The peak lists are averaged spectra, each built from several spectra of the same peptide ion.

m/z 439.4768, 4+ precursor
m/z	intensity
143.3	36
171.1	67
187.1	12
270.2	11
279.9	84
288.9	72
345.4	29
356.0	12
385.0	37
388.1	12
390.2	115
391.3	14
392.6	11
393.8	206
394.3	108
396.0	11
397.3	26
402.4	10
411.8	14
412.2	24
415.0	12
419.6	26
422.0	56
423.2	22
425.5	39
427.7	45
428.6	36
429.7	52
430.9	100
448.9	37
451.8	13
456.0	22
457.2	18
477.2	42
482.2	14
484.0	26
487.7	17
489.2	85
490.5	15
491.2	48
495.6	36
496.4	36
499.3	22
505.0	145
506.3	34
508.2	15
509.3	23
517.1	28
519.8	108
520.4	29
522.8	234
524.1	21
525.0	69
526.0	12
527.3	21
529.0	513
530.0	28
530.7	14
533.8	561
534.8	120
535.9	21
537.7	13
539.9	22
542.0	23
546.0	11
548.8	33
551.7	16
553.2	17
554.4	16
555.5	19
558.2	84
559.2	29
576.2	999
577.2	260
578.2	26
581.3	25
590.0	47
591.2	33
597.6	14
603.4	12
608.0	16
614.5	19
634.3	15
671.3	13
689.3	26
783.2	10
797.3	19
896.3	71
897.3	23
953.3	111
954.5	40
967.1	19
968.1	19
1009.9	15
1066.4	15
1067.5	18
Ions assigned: 390.2 (y3), 489.2 (y4), 576.2 (y5), 689.3 (y6), 529.0 (y14(3+)), 171.1 (b2), 953.3 (b9), 477.2 (b9(2+)), 533.8 (b10(2+)), 558.2 (y5-18), 391.3 (y3 iso1), 577.2 (y5 iso1)
Match: AVVMDHDANIISVSQR
Confidence: firm
Chemical formula: C73H123N23O25S; Bond coverage: 6 of 15; Source protein: Glycerol kinase (glpK, P0A6F3); Location: 19-34; Organism: Escherichia coli; Residues whose order the peaks leave open: A1-V2, V3-N9, S14-R16

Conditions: The biological material was derived from Escherichia coli. The fragmentation method was CID. Low-resolution MS/MS; allow 0.5 m/z on fragment masses.